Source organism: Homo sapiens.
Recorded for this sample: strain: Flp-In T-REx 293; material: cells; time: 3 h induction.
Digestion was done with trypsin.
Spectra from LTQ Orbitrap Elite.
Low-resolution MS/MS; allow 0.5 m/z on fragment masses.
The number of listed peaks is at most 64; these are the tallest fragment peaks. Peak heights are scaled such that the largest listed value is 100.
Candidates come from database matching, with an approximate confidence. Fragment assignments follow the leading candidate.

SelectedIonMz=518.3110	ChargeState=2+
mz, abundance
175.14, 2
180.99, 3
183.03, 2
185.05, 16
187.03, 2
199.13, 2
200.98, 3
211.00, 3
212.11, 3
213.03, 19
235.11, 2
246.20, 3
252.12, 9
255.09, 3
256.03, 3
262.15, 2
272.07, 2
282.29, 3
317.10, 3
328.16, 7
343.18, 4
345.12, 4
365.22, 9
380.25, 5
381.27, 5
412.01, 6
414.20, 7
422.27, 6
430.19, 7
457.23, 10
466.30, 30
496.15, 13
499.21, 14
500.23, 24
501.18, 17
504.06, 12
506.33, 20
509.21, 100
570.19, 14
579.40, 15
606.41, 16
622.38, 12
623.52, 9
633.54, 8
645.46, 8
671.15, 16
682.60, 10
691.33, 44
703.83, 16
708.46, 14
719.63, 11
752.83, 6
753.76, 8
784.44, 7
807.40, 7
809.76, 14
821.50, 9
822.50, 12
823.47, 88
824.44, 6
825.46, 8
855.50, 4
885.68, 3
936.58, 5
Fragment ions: y1 +R(+6) 180.99 | y2 +A 252.12 | y3 +L 365.22 | y4 +T 466.30 | y5 +L 579.40 | y6 +E 708.46 | y7 +D 823.47 | y8 +L 936.58 | b2 +VL 213.03 | b3 +D 328.16 | b4 +E 457.23 | b5 +L 570.19 | b7 +TL 784.44 | b8 +A 855.50 | y2-NH3 235.11 | a2 185.05 | precursor-H2O 2+ 509.21 | y7 isotope 824.44
Candidate: VLDELTLAR(+6) (confidence 99%)
Modifications: a heavy SILAC label on R9
Formula: C39[13C]6H80N12O15
Explained intensity: 47%
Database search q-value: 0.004
Neutral mass: 1034.607 Da
Residues the ladder does not order: none